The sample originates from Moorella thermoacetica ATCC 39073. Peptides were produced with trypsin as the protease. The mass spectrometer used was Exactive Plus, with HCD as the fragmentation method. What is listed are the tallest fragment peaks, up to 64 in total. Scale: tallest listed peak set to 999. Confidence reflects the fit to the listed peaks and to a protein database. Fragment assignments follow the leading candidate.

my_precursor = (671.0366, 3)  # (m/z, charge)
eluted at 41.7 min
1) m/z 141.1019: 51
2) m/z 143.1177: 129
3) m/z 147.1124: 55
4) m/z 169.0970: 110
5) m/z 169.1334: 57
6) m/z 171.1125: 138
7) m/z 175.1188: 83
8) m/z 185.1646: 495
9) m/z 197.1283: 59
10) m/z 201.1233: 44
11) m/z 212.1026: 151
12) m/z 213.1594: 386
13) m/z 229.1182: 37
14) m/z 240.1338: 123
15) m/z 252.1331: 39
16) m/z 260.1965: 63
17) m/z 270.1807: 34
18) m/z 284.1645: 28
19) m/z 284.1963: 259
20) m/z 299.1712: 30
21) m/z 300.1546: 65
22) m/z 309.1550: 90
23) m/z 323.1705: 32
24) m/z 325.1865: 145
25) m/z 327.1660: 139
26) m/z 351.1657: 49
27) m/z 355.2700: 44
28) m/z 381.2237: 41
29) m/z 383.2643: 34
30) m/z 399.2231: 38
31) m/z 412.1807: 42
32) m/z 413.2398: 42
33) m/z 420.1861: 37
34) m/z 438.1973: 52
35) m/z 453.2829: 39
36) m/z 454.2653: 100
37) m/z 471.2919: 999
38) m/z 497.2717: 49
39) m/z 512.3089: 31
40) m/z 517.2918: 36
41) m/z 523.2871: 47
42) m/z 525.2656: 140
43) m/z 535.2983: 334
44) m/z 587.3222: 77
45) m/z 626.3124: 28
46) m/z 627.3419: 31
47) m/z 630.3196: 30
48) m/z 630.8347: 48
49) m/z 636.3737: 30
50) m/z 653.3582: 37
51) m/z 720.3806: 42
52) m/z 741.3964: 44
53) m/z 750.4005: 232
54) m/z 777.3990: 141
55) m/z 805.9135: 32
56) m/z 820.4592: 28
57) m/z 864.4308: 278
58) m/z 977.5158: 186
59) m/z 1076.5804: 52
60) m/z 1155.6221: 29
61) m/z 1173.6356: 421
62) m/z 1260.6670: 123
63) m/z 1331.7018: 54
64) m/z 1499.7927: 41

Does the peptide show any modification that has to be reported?
No modifications to list.

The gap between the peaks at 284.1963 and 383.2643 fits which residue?
The separation is 99.0680, consistent with valine (V) at residue mass 99.0684.

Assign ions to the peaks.
m/z 141.1019: PA-CO internal
m/z 143.1177: VA-CO internal
m/z 147.1124: y1+
m/z 169.0970: PA internal
m/z 169.1334: PV-CO internal
m/z 171.1125: VA internal
m/z 185.1646: a2+
m/z 197.1283: PV internal
m/z 201.1233: LS internal
m/z 213.1594: b2+
m/z 229.1182: VE internal
m/z 240.1338: PAA internal
m/z 252.1331: PGP internal
m/z 270.1807: VAV internal
m/z 284.1963: b3+
m/z 300.1546: AVE internal
m/z 327.1660: PAAS internal
m/z 355.2700: a4+
m/z 381.2237: y3+
m/z 383.2643: b4+
m/z 399.2231: VAVE internal
m/z 454.2653: PVLSG internal
m/z 512.3089: b5+
m/z 523.2871: PAASPV internal
m/z 535.2983: y5+
m/z 587.3222: y12++
m/z 630.8347: y13++
m/z 720.3806: y7+
m/z 741.3964: y16-H2O++
m/z 750.4005: y16++
m/z 777.3990: y8+
m/z 805.9135: y17-H2O++
m/z 820.4592: b9-H2O+
m/z 864.4308: y9+
m/z 977.5158: y10+
m/z 1076.5804: y11+
m/z 1155.6221: y12-H2O+
m/z 1173.6356: y12+
m/z 1260.6670: y13+
m/z 1331.7018: y14+
m/z 1499.7927: y16+

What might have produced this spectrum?
IVAVEPAASPVLSGGQPGPHK [99%]

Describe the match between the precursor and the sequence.
A theoretical m/z of 671.0372 puts the error at -0.9 ppm.

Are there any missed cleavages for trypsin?
No missed sites.

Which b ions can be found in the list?
b2, b3, b4 and b5.